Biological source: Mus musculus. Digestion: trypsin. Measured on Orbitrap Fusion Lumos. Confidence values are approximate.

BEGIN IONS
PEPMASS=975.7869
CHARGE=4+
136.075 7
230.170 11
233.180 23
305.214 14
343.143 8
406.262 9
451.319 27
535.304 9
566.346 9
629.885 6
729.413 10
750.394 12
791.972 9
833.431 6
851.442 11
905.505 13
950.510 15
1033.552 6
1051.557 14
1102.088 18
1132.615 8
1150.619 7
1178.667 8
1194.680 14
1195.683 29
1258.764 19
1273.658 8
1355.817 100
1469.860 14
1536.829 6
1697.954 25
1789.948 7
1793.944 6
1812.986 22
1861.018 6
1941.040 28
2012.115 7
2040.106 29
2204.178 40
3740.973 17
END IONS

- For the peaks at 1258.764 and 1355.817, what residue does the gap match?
  Gap of 97.053 observed, consistent with residue mass 97.053 for proline (P).

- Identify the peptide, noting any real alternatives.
  (+304.21)-TEGGTTVTVK(+304.21)DDQVYPMNPPK(+304.21)YDK(+304.21) (prob. 0.99)

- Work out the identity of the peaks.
  136.075 Imm-Y | 305.214 intact tag | 343.143 int. PMN | 406.262 b1 | 451.319 y1 | 535.304 b2 | 566.346 y2 | 629.885 y5++ | 729.413 y3 | 750.394 b5 | 791.972 b10++ | 833.431 b6-H2O | 851.442 b6 | 905.505 int. PPK(+304.21)YD | 950.510 b7 | 1033.552 b8-H2O | 1051.557 b8 | 1102.088 b15++ | 1132.615 b9-H2O | 1150.619 b9 | 1258.764 y5 | 1355.817 y6 | 1469.860 y7 | 1697.954 b11 | 1812.986 b12 | 1861.018 y10 | 1941.040 b13 | 2012.115 a14 | 2040.106 b14

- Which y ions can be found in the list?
  y1, y2, y3, y5, y6, y7 and y10.

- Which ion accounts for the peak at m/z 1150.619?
  The peak at m/z 1150.619 belongs to b9, i.e. the first 9 residues (TEGGTTVTV), charge 1+.